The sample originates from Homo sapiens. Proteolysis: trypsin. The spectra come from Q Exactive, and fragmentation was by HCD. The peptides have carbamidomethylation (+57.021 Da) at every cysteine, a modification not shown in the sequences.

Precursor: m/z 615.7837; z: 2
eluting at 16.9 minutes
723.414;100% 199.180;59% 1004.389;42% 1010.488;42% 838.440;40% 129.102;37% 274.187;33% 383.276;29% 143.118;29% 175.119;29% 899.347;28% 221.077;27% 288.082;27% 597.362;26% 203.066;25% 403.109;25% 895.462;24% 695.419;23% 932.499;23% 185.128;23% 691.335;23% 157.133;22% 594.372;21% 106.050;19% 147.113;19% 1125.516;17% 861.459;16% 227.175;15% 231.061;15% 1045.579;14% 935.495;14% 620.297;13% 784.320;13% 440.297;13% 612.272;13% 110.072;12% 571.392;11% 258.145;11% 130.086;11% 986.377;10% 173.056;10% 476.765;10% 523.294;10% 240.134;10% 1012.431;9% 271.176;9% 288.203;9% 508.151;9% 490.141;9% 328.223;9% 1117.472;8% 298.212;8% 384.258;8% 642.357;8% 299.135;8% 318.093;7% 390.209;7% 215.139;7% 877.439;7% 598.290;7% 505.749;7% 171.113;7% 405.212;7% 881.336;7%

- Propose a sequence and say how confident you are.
  LIRGPGEN[Deamidated]GDDS 99%

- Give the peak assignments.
    106.050 y1
  173.056 int N[Deamidated]G
  199.180 a2
  203.066 y2-H2O
  221.077 y2
  227.175 b2
  231.061 int DD
  288.082 int N[Deamidated]GD
  318.093 y3-H2O
  383.276 b3
  403.109 int N[Deamidated]GDD
  440.297 b4
  490.141 y5-H2O
  505.749 b10++
  508.151 y5
  594.372 b6
  695.419 a7
  723.414 b7
  838.440 b8
  895.462 b9
  986.377 y10-H2O
  1004.389 y10
  1010.488 b10
  1117.472 y11
  1125.516 b11

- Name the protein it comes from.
  Twinfilin-2 (TWF2, Q6IBS0), residues 338 to 349.

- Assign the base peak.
  m/z 723.414 is identified as b7, representing the first 7 residues (LIRGPGE), charge 1+.

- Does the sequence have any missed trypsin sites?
  1 in total, after R3.

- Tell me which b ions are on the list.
  b2, b3, b4, b6, b7, b8, b9, b10 and b11.